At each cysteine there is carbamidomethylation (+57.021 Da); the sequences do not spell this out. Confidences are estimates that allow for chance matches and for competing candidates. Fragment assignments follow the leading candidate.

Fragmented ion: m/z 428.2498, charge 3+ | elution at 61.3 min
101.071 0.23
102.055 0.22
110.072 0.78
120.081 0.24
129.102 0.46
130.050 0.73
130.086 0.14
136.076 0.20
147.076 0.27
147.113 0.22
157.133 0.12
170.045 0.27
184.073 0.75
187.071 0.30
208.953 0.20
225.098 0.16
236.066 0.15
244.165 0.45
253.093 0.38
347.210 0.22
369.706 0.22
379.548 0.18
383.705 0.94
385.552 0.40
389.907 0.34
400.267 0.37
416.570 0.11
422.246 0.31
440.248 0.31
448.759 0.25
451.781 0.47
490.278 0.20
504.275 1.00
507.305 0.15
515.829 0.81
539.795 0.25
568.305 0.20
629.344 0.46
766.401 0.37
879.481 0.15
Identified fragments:
- imm H, 110.072
- imm F, 120.081
- y1-H2O, 129.102
- y1-NH3, 130.086
- y1, 147.113
- a2, 225.098
- b2, 253.093
- y9+++, 389.907
- y3, 400.267
- prec-H2O+++, 422.246
- y8++, 515.829
Candidate peptides:
#1 DHFRLTIPRK | probable, 90%
Molecular formula: C58H95N19O14 | Monoisotopic mass: 1281.7306 Da | Intensity explained: 30% | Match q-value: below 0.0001 | Protein: Unconventional myosin-VI (MYO6, Q9UM54) | Observed mass: 1281.728 Da | Order taken from the database: F3-I7, P8-R9

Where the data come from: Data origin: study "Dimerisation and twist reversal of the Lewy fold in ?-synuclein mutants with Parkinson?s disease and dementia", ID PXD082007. Organism(s): Homo sapiens. Conditions of this sample: material: brain; extract: sarkosyl-insoluble fraction; clinical group: Parkinson's disease; method: label-free LC-MS/MS, Q Exactive Plus. The protein sample was treated with trypsin for digestion. Fragmented using HCD.